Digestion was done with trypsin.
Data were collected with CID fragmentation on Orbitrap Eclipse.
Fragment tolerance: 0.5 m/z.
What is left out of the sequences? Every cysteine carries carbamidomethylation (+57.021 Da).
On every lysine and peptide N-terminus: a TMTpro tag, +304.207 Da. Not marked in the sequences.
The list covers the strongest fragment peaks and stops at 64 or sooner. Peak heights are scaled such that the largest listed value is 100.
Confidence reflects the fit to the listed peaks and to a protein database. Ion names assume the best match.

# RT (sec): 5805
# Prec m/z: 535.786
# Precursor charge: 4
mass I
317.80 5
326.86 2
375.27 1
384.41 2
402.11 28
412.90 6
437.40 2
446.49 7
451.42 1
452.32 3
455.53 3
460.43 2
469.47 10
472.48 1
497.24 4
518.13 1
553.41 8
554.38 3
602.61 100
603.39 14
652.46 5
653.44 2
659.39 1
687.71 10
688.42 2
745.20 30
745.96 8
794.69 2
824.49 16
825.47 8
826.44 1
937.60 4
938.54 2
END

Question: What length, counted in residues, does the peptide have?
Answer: Length: 15 residues.

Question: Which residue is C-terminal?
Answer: R = arginine.

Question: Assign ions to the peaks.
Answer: [(602.61, "y9++"), (402.11, "y9+++"), (687.71, "y11++"), (745.20, "y12++"), (497.24, "y12+++"), (452.32, "b1"), (553.41, "b2"), (652.46, "b3"), (824.49, "b5"), (412.90, "b5++"), (937.60, "b6"), (469.47, "b6++"), (554.38, "b2 isotope"), (653.44, "b3 isotope"), (825.47, "b5 isotope"), (938.54, "b6 isotope")]

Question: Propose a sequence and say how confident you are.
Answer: FTVDGIPYFVDHNRR
Match probability: 99%
Could also be: none

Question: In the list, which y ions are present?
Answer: y9, y11 and y12.

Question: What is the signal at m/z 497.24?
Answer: The peak at m/z 497.24 is the ion y12+++, which here means the last 12 residues (DGIPYFVDHNRR), charge 3+.

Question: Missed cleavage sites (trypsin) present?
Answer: The missed-cleavage count is 1, with no cut after R14.

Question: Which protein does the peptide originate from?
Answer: E3 ubiquitin-protein ligase Itchy homolog (ITCH, Q96J02), residues 488 to 502.